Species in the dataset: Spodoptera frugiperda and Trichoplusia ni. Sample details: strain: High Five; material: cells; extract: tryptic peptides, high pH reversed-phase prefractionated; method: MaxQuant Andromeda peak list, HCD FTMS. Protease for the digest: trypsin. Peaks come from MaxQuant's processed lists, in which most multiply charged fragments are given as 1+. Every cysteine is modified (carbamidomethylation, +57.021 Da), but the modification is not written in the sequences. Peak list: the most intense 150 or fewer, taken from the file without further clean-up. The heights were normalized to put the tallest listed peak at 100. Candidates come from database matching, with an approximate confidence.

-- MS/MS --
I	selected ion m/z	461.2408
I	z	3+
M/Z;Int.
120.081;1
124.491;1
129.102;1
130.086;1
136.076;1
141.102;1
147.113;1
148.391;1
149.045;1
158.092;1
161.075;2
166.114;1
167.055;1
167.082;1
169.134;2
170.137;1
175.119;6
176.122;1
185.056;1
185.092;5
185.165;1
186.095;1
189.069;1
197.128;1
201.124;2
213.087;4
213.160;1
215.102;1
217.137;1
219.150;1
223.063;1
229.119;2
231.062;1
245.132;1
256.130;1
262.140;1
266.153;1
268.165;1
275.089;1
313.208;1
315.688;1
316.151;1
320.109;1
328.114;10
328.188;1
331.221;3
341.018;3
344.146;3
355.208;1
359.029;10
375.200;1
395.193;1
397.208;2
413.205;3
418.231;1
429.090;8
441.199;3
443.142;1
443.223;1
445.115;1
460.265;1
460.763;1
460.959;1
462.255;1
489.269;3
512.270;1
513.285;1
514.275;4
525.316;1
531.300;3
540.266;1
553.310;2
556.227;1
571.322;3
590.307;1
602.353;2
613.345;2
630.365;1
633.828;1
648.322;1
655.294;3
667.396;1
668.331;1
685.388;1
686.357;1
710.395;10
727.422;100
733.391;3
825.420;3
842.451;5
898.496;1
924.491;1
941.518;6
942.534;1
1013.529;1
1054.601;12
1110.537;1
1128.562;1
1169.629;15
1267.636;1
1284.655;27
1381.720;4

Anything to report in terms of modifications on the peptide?
No, nothing to report.

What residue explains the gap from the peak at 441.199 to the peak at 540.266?
A gap of 99.067 fits valine (V), residue mass 99.068.

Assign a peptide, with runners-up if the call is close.
PDDLVDPVAERR
Confidence in the match: 99%

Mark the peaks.
175.119 [y1] | 331.221 [y2] | 166.114 [y2^2] | 531.300 [y4] | 266.153 [y4^2] | 630.365 [y5] | 315.688 [y5^2] | 727.422 [y6] | 842.451 [y7] | 941.518 [y8] | 1054.601 [y9] | 1169.629 [y10] | 1284.655 [y11] | 213.087 [b2] | 328.114 [b3] | 441.199 [b4] | 540.266 [b5] | 655.294 [b6] | 158.092 [y1-NH3] | 313.208 [y2-H2O] | 513.285 [y4-H2O] | 514.275 [y4-NH3] | 613.345 [y5-NH3] | 710.395 [y6-NH3] | 355.208 [y6-H2O^2] | 825.420 [y7-NH3] | 924.491 [y8-NH3] | 1267.636 [y11-NH3] | 633.828 [y11-H2O^2] | 185.092 [a2] | 413.205 [a4] | 512.270 [a5] | 169.134 [int PV-CO] | 185.165 [int LV-CO] | 197.128 [int PV] | 201.124 [int DL-CO] | 213.160 [int LV] | 215.102 [int VD] | 229.119 [int DL] | 231.062 [int DD] | 268.165 [int PVA] | 328.188 [int DLV] | 344.146 [int DDL] | 397.208 [int PVAE] | 553.310 [int PVAER] | 170.137 [int PV-CO isotope] | 176.122 [y1 isotope] | 186.095 [a2 isotope]

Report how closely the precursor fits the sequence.
The theoretical m/z is 461.2405, which gives an error of +0.6 ppm.